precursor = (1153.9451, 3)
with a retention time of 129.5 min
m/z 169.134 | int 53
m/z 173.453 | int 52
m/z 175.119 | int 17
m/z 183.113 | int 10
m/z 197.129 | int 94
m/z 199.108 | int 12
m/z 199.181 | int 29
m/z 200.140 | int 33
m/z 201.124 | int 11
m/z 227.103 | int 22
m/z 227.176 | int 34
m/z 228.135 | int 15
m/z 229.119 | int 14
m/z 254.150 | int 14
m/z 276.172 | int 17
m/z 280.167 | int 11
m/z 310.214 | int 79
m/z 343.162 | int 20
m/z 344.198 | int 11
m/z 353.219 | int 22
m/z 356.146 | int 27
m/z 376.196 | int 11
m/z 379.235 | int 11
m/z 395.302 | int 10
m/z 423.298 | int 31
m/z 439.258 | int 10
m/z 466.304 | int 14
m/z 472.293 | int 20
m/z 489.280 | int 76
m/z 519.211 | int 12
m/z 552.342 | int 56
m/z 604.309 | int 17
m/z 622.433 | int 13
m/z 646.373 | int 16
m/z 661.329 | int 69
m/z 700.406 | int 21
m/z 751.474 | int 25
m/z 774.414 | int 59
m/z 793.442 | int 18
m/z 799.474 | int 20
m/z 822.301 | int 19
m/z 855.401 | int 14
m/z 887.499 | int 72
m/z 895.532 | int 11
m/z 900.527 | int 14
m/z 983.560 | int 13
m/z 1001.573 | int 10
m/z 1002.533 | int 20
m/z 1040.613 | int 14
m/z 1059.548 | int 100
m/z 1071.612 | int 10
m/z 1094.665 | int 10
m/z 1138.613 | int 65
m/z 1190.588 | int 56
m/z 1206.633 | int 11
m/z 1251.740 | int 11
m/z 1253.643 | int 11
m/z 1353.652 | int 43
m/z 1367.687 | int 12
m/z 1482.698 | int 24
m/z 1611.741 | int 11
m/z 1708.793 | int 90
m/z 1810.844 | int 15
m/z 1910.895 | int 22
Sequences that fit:
- AKPVILEPVFKVEVTTPEEYMGDIIGDLNSR: firm, 99%
Matched intensity: 78%
Cleavages seen: 19 of 30
Source protein: Elongation factor G (fusA, Q8R602)
Organism: Fusobacterium nucleatum
Peak labels:
- internal-PV-CO, 169.134
- y1, 175.119
- b2-NH3, 183.113
- internal-PV, 197.129
- internal-TP, 199.108
- internal-IL-CO, 199.181
- b2, 200.140
- internal-VT, 201.124
- internal-EP, 227.103
- internal-IL, 227.176
- internal-LN, 228.135
- internal-VE, 229.119
- internal-FK, 276.172
- b3-NH3, 280.167
- internal-PVI, 310.214
- internal-DLN, 343.162
- internal-PVF, 344.198
- internal-PEE, 356.146
- y3, 376.196
- b4-NH3, 379.235
- internal-PVIL, 423.298
- internal-LEPV, 439.258
- internal-PVFK, 472.293
- y4, 489.280
- internal-PEEY, 519.211
- internal-PVILE, 552.342
- y5, 604.309
- b6, 622.433
- y6, 661.329
- internal-PVFKVE, 700.406
- b7, 751.474
- y7, 774.414
- y8, 887.499
- y9, 1002.533
- y10, 1059.548
- b10, 1094.665
- y11, 1190.588
- y12, 1353.652
- y13, 1482.698
- y14, 1611.741
- y15, 1708.793
- y17, 1910.895

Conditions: Taxonomy: Fusobacterium nucleatum subsp. nucleatum ATCC 23726. Cleaved with trypsin. MS2 spectra: HCD, acquired on Orbitrap Fusion.